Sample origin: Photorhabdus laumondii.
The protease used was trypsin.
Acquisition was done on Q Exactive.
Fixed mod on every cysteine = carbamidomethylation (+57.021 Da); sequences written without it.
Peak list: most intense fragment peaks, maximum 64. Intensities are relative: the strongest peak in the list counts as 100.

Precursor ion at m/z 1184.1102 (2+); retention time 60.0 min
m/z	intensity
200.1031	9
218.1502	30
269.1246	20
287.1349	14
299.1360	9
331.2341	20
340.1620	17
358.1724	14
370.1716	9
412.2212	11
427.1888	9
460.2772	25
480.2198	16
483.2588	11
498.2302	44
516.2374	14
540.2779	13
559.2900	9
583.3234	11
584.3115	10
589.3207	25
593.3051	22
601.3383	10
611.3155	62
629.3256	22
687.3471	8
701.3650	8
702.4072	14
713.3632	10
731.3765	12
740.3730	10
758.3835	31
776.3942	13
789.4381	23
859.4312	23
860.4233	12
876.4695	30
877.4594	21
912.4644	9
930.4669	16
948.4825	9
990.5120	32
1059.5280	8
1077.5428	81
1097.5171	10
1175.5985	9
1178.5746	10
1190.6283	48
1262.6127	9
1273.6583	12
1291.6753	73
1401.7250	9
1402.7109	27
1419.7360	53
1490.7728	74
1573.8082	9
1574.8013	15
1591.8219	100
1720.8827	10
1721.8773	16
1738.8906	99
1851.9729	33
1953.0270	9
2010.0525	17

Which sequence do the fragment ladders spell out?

Precursor m/z 1184.1102 at 2+ works out to 2366.206 Da neutral mass.

y series from the C-terminal end, starting value H2O + H+ (19.018):
y2 218.1502: +199.1324 = possibly A + K
y3 331.2341: +113.0839 = L/I
y4 460.2772: +129.0431 = E
y5 589.3207: +129.0435 = E
y6 702.4072: +113.0865 = L/I
y7 789.4381: +87.0309 = S
y8 876.4695: +87.0314 = S
y9 990.5120: +114.0425 = N
y10 1077.5428: +87.0308 = S
y11 1190.6283: +113.0855 = L/I
y12 1291.6753: +101.0470 = T
y13 1419.7360: +128.0607 = Q
y14 1490.7728: +71.0368 = A
y15 1591.8219: +101.0491 = T
y16 1738.8906: +147.0687 = F
y17 1851.9729: +113.0823 = L/I
y18 1953.0270: +101.0541 = T
y19 2010.0525: +57.0255 = G
What remains between the final y ion and the whole peptide (MH+)? 357.16 = an unread stretch

Starting from a proton (1.007), the b series reads from the N-terminus:
b ion 200.1031: +199.0958 = possibly A + Q
b ion 287.1349: +87.0318 = S
b ion 358.1724: +71.0375 = A
b ion 516.2374: +158.0650 = possibly A + S, or G + T
b ion 629.3256: +113.0882 = L/I
b ion 776.3942: +147.0686 = F
b ion 948.4825: +172.0883 = possibly A + T

Combined: <gap 199.0958>SAGTLFTAQTLSNSSLEEL<gap 199.1324>. These steps give only the mass of each gap. L = Leu or Ile.

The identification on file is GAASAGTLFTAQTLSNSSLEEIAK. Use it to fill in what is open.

- GAA: calculated 199.096, observed 199.0958
- AK: calculated 199.132, observed 199.1324
Total: 2366.197 Da calculated, 2366.206 Da from the precursor.

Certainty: very high, 99%
Matched peaks:
218.1502	y2 +AK
331.2341	y3 +I
460.2772	y4 +E
589.3207	y5 +E
702.4072	y6 +L
789.4381	y7 +S
876.4695	y8 +S
990.5120	y9 +N
1077.5428	y10 +S
1190.6283	y11 +L
1291.6753	y12 +T
1419.7360	y13 +Q
1490.7728	y14 +A
1591.8219	y15 +T
1738.8906	y16 +F
1851.9729	y17 +L
1953.0270	y18 +T
2010.0525	y19 +G
200.1031	b3 +GAA
287.1349	b4 +S
358.1724	b5 +A
516.2374	b7 +GT
629.3256	b8 +L
776.3942	b9 +F
948.4825	b11 +TA
1401.7250	y13-H2O
1402.7109	y13-NH3
701.3650	y13-H2O(2+)
1573.8082	y15-H2O
1574.8013	y15-NH3
1720.8827	y16-H2O
1721.8773	y16-NH3
269.1246	b4-H2O
340.1620	b5-H2O
498.2302	b7-H2O
611.3155	b8-H2O
758.3835	b9-H2O
859.4312	b10-H2O
930.4669	b11-H2O
601.3383	a8
1175.5985	prec-NH3(2+)
860.4233	b10-H2O 13C
877.4594	y8 13C